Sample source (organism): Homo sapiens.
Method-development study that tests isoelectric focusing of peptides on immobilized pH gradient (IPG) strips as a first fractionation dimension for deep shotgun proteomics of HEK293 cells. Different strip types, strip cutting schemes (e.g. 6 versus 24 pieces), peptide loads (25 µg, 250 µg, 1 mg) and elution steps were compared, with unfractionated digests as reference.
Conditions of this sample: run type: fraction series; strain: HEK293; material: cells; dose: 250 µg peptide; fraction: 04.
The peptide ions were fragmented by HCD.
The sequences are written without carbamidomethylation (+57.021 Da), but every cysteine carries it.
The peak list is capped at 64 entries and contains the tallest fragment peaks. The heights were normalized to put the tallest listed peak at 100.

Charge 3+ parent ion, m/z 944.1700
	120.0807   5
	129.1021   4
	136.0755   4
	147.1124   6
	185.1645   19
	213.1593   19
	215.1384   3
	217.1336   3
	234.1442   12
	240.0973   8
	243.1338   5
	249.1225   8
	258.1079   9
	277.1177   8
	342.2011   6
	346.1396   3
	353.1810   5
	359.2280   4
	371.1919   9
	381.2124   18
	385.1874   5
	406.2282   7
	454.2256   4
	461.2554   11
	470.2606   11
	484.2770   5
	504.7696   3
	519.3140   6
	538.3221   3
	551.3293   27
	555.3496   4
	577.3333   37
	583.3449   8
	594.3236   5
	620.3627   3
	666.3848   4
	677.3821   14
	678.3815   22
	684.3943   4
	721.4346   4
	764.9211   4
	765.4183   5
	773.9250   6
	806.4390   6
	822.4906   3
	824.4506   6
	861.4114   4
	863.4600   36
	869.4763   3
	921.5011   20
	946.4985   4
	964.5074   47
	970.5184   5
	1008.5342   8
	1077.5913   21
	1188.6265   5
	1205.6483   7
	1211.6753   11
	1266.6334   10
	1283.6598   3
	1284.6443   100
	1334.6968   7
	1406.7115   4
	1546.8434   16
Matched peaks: 120.0807 imm(F) | 129.1021 y1-H2O | 147.1124 y1 | 185.1645 int VL-CO | 213.1593 int VL | 215.1384 int LT | 234.1442 y2 | 240.0973 int EQ-H2O | 243.1338 int LE | 258.1079 int EQ | 342.2011 int VLE | 353.1810 int LEQ-H2O | 371.1919 int LEQ | 381.2124 y3 | 470.2606 int VLEQ | 484.2770 int LEQL | 577.3333 y5 | 594.3236 y11-H2O 2+ | 678.3815 y6 | 764.9211 y14-H2O 2+ | 765.4183 y14-NH3 2+ | 773.9250 y14 2+ | 806.4390 y7 | 863.4600 y8 | 946.4985 y9-H2O | 964.5074 y9 | 1077.5913 y10 | 1188.6265 y11-NH3 | 1205.6483 y11 | 1334.6968 y12 | 1546.8434 y14
Assignment: (+42.01)-GESGDRLTRAAKVLEQLTGQTPVFSK
Confidence in the match: very likely, 90%
Modified residues: acetylation on the N-terminus; Molecular formula: C122H204N36O41; Calculated mass: 2829.4985 Da; Bond coverage: 12 of 25; Source protein: Large ribosomal subunit protein uL5 (RPL11, P62913); Protein positions: 27-52; Protein's organism: Homo sapiens